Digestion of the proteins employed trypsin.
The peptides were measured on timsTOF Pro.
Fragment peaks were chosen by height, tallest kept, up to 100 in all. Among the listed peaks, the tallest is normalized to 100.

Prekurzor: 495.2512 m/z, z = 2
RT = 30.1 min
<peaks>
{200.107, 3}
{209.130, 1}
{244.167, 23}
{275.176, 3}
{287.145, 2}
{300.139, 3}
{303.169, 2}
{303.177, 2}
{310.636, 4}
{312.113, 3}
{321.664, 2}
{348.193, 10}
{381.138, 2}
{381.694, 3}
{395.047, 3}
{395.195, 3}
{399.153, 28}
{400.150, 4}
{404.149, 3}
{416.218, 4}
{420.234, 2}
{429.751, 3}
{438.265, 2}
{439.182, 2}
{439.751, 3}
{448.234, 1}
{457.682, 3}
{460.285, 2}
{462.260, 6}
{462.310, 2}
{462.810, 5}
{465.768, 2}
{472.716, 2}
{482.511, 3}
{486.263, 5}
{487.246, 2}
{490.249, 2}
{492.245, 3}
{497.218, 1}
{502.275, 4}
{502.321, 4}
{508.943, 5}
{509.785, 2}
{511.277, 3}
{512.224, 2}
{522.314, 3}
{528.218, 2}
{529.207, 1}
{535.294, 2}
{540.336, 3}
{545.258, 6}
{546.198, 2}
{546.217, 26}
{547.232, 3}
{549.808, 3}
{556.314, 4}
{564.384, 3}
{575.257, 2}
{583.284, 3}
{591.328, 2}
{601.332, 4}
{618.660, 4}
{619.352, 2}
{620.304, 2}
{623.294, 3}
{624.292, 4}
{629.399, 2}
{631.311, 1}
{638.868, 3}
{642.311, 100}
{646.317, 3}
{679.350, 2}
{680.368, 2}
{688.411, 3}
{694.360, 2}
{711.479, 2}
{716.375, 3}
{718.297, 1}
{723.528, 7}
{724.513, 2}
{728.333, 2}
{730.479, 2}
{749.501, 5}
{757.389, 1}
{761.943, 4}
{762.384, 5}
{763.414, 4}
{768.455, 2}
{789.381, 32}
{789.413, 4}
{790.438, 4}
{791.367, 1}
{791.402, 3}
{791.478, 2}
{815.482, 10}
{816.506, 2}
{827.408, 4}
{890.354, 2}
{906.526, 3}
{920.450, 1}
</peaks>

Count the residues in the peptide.
A total of 9 residues.

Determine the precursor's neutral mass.
From (m/z − 1.00728) × 2 we get 988.488 Da.

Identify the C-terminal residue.
K (lysine).

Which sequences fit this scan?
SLFPEGDPK, very strong, 99%

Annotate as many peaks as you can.
244.167 [y2], 416.218 [y4], 545.258 [y5], 642.311 [y6], 789.381 [y7], 395.195 [y7^2], 348.193 [b3], 631.311 [b6], 728.333 [b7-H2O], 399.153 [internal PEGD]

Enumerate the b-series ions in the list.
b3 and b6.

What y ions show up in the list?
y2, y4, y5, y6 and y7.

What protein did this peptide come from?
Unconventional myosin-Ia (MYO1A, P10568), residues 545 to 553.